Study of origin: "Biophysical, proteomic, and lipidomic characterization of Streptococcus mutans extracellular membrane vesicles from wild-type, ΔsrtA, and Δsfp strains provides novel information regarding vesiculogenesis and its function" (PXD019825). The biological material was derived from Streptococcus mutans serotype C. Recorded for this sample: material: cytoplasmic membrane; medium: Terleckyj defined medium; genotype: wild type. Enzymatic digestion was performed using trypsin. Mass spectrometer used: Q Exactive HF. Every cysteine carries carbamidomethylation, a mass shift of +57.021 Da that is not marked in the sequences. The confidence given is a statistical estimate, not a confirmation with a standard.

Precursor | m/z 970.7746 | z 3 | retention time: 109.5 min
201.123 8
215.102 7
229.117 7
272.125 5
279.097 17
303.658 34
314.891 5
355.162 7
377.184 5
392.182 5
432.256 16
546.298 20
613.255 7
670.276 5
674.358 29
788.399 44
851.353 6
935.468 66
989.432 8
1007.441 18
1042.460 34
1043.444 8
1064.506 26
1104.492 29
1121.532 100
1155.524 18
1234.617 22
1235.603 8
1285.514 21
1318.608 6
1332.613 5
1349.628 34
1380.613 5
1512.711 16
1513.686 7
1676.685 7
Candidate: GTGSNDVGYGVYDLYDLGEFNQNGTVR (confident, 99%)
Modifications: none
Formula: C126H184N34O46
Calculated monoisotopic mass: 2909.3104 Da
Matched intensity: 67%
Backbone bonds with an ion: 11 of 26
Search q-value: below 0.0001
Measured neutral mass: 2909.302 Da
Assigned peaks:
y10	1121.532
y8	935.468
y7	788.399
y6	674.358
y9	1064.506
y11	1234.617
y5	546.298
b11	1007.441
internal YD	279.097
y13	1512.711
y4	432.256
internal TV	201.123
b11-H2O	989.432
internal DL	229.117
b7-H2O	613.255
internal DV	215.102
b9	851.353
y12-NH3	1332.613
b14-H2O	1380.613
b8-H2O	670.276
internal VGYG	377.184
internal YDL	392.182
internal DVG	272.125